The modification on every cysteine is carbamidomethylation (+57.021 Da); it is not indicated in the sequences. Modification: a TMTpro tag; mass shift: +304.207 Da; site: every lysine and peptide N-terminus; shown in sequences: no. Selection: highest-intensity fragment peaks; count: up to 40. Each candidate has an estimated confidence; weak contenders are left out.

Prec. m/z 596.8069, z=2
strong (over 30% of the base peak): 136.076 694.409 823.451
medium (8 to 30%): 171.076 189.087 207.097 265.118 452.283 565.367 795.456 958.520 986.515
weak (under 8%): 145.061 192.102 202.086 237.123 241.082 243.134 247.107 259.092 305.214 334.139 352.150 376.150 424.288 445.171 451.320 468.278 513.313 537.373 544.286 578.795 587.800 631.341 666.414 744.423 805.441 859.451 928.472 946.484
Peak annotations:
Y immonium: 136.076
y2-H2O: 189.087
y2: 207.097
int YT-CO: 237.123
int EE-H2O: 241.082
int LE: 243.134
int YT-H2O: 247.107
int EE: 259.092
int YT: 265.118
tag ion: 305.214
y3-H2O: 352.150
a1: 424.288
b1: 452.283
a2: 537.373
b2: 565.367
prec-H2O++: 587.800
a3: 666.414
b3: 694.409
a4: 795.456
b4-H2O: 805.441
b4: 823.451
a5: 958.520
b5: 986.515
ID: FLEEYTS
Est. probability: 95%
Other possibilities: none
Modified residues: only the fixed ones; Molecular formula: C49[13C]7H82N8[15N]2O18; Share of listed intensity explained: 86%; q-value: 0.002; Neutral mass: 1191.599 Da; Cleavage: one end was not made by the enzyme; Order not shown by the fragments: T6-S7

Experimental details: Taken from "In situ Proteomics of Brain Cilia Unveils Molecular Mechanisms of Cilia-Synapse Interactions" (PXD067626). Material from Mus musculus was analysed. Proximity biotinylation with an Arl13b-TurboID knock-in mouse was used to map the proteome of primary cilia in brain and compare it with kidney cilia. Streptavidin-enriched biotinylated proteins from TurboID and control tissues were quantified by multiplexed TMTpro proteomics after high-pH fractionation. Conditions of this sample: extract: streptavidin-enriched biotinylated proteins; fraction: fraction 3. Digestion was done with trypsin. The fragmentation method was HCD.